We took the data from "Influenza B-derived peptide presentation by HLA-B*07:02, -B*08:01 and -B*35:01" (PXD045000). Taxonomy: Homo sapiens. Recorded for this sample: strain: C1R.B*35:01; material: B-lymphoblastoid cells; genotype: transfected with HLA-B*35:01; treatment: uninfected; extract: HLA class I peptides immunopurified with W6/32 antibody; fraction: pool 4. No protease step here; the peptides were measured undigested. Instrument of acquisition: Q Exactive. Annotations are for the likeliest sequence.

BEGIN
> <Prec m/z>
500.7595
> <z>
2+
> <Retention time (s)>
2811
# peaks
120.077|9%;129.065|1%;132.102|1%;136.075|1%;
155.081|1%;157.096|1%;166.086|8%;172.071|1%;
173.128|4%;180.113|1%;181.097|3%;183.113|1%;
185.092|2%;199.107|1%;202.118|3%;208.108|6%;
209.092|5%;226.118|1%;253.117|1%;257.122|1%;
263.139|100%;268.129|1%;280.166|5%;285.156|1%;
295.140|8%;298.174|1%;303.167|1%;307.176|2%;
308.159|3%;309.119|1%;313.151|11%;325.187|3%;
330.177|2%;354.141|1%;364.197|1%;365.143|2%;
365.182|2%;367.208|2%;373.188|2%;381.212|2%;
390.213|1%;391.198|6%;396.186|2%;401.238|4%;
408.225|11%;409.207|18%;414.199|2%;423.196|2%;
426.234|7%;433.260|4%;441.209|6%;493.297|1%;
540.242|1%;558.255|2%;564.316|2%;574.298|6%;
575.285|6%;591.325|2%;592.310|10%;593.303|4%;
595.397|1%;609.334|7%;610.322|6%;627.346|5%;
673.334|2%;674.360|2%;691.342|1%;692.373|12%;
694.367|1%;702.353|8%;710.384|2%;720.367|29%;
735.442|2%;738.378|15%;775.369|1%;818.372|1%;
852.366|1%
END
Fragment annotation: internal PS-CO = 157.096 | y(1) = 166.086 | internal TP-H2O = 181.097 | internal PS = 185.092 | internal TP = 199.107 | b(2)-H2O = 208.108 | b(2)-NH3 = 209.092 | b(2) = 226.118 | y(2) = 263.139 | internal PVT-H2O = 280.166 | internal PSQ-H2O = 295.140 | internal PVT = 298.174 | b(3)-H2O = 307.176 | b(3)-NH3 = 308.159 | internal PSQ = 313.151 | b(3) = 325.187 | y(3)-H2O = 373.188 | y(3) = 391.198 | b(4)-H2O = 408.225 | b(4)-NH3 = 409.207 | internal TPSQ = 414.199 | b(4) = 426.234 | y(5)-NH3 = 558.255 | y(5) = 575.285 | b(6)-H2O = 592.310 | b(6) = 610.322 | a(7) = 710.384 | b(7)-H2O = 720.367 | b(7) = 738.378
Putative peptide: QPVTPSQPF (prob. 99%)
PTMs: none; Formula: C46H69N11O14; Intensity explained: 69%; Bonds covered: 6 of 8; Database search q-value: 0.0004; Protein: SERTA domain-containing protein 2 (SERTAD2, Q14140); Neutral mass: 999.504 Da